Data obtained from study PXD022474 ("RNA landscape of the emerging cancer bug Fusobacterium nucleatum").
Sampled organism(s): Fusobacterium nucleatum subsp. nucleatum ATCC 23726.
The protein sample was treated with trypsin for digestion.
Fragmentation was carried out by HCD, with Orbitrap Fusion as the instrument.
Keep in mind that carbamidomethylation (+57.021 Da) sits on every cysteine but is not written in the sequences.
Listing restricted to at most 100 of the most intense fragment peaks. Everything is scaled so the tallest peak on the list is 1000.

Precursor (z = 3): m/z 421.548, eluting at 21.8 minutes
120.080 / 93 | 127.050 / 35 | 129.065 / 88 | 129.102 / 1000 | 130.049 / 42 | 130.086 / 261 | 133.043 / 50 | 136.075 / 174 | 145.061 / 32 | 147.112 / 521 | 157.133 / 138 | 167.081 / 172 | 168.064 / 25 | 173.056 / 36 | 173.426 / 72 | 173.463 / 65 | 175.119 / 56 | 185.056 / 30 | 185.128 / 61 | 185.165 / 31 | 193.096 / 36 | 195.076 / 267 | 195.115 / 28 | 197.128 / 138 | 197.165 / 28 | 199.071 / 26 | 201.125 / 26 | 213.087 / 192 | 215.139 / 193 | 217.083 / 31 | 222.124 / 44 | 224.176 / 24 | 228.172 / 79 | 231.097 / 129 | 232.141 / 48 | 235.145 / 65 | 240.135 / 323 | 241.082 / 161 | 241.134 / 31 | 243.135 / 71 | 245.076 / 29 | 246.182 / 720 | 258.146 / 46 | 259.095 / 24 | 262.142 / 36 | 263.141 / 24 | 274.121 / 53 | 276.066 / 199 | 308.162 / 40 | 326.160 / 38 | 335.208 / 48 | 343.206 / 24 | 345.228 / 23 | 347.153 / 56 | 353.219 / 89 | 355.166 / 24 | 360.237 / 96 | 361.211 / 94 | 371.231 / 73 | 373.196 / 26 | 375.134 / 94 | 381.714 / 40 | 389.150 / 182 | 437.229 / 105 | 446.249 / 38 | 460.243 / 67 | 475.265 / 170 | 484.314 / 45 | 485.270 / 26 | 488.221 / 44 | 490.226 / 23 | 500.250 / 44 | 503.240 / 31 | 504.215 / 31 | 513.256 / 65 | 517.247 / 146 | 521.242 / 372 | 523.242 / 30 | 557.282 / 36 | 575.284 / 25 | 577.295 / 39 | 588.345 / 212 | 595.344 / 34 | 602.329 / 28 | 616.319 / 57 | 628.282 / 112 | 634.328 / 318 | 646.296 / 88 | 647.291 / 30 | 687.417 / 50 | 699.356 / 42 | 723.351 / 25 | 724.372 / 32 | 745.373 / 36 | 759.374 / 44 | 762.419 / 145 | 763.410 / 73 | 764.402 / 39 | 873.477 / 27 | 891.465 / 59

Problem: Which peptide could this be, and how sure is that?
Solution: EELEKICDVK
Estimated confidence: 99%

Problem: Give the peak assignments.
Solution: [(147.112, "y1"), (246.182, "y2"), (361.211, "y3"), (521.242, "y4"), (634.328, "y5"), (762.419, "y6"), (381.714, "y6(2+)"), (891.465, "y7"), (259.095, "b2"), (129.102, "y1-18"), (130.086, "y1-17"), (228.172, "y2-18"), (504.215, "y4-17"), (616.319, "y5-18"), (373.196, "y6-17(2+)"), (437.229, "y7-18(2+)"), (241.082, "b2-18"), (231.097, "a2"), (353.219, "internal LEK-18"), (371.231, "internal LEK"), (375.134, "internal CDV"), (389.150, "internal ICD"), (484.314, "internal LEKI"), (488.221, "internal ICDV"), (517.247, "internal KICD"), (133.043, "immonium C(cam)")]

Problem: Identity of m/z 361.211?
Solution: mz=361.211; ion=y3; description=the last 3 residues (DVK), charge 1+

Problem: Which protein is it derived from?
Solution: 2-hydroxyglutaryl-CoA dehydratase D-component (hgdB, D5RC19), residues 148 to 157.

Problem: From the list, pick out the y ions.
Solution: y1, y2, y3, y4, y5, y6 and y7.

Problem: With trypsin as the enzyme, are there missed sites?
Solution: 1: after K5.